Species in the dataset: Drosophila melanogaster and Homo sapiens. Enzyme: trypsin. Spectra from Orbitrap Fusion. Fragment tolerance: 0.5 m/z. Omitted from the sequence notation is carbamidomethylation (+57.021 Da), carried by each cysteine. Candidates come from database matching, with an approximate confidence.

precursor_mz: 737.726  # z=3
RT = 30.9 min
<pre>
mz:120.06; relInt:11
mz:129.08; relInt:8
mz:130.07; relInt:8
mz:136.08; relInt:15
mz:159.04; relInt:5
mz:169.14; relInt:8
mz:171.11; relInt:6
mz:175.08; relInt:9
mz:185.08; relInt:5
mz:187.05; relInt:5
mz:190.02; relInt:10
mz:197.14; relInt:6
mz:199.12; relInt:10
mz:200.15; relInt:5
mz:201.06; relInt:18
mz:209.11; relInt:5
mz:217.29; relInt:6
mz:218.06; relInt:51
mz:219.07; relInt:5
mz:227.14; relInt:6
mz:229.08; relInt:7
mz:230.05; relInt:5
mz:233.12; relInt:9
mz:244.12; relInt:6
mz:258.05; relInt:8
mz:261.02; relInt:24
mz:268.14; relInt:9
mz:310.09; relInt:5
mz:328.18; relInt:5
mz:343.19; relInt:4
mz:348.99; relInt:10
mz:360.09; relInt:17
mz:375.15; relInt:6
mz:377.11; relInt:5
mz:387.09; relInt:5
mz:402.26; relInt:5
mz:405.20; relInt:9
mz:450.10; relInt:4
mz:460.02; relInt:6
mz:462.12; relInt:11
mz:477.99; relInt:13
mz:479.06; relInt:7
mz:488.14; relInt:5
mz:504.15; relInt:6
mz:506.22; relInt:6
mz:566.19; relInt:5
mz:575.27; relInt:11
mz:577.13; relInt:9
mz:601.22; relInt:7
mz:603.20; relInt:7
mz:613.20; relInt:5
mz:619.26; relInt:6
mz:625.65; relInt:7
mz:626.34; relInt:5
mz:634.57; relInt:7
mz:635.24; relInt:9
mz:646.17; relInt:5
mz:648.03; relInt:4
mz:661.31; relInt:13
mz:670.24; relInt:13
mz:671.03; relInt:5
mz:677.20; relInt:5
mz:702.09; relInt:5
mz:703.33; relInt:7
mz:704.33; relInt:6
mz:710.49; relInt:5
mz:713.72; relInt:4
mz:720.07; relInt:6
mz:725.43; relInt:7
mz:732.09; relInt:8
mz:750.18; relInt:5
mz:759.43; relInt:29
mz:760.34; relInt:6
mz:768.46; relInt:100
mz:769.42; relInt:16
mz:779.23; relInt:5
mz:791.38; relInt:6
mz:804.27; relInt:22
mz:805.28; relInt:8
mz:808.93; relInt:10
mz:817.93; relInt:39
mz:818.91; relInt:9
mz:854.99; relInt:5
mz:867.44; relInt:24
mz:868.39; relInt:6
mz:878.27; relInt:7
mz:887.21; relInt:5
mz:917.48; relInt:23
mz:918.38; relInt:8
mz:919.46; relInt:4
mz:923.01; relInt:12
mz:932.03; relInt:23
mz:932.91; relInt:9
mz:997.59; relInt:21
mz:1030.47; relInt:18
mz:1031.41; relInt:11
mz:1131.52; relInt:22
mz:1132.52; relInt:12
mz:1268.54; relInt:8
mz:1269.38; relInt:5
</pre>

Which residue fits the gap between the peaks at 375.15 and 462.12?
The separation is 86.97, consistent with serine (S) at residue mass 87.03.

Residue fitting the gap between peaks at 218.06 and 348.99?
The peaks are 130.93 apart, matching methionine (M) with residue mass 131.04.

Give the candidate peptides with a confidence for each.
GCMEVVPVAHTLITQISSIR
Assignment confidence: 0.99

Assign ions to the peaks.
175.08	y1
190.02	a2
218.06	b2
348.99	b3
375.15	y3
460.02	b4-H2O
462.12	y4
477.99	b4
566.19	y10^2
575.27	y5
577.13	b5
635.24	y11^2
661.31	y12-H2O^2
670.24	y12^2
703.33	y6
759.43	y14-H2O^2
768.46	y14^2
804.27	y7
805.28	y7 13C
808.93	y15-H2O^2
817.93	y15^2
867.44	y16^2
917.48	y8
918.38	y8 13C
923.01	y17-H2O^2
932.03	y17^2
997.59	y18^2
1030.47	y9
1031.41	y9 13C
1131.52	y10
1132.52	y10 13C
1268.54	y11
1269.38	y11 13C

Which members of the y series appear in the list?
y1, y3, y4, y5, y6, y7, y8, y9, y10, y11, y12, y14, y15, y16, y17 and y18.

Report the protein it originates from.
RNA helicase (Mtr4, Q9Y134, Drosophila melanogaster), residues 737 to 756.